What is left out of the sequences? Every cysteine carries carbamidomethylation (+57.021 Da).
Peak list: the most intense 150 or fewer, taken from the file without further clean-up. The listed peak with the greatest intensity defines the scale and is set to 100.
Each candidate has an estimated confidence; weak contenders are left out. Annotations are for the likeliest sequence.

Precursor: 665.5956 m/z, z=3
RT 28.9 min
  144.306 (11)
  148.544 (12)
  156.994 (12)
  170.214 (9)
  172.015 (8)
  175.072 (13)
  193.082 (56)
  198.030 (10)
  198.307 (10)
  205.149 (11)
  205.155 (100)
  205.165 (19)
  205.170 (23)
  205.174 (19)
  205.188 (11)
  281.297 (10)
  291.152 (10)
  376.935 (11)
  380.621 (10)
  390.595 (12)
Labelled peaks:
y2-H2O 175.072
y2 193.082
Suggested sequence: AAEEM(ox)M(ox)NDAHDEVQQASS
Confidence: possible, 60%

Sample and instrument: The proteins underwent trypsin digestion. Run on Q Exactive.